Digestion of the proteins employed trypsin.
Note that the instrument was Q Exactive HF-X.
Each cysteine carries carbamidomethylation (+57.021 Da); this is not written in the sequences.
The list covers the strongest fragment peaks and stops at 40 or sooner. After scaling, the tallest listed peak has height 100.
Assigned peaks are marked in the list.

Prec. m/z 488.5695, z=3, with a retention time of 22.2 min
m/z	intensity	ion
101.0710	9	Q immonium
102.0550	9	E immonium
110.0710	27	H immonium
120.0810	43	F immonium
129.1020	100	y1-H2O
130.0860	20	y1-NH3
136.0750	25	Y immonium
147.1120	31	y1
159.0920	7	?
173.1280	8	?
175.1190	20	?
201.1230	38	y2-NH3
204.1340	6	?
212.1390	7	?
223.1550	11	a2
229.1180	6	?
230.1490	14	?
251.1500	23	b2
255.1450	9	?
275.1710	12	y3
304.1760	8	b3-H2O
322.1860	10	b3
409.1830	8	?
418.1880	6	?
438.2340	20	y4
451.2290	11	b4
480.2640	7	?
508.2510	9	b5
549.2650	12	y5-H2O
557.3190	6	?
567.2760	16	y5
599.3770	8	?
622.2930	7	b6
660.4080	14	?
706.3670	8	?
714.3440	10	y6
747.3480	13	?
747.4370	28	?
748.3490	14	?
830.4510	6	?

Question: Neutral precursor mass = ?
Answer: Evaluating 3 × (m/z − 1.00728) gives 1462.687 Da.

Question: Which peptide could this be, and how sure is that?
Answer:
1. HLAEGNQFEYGAK	99%

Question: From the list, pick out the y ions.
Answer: y1, y3, y4, y5 and y6.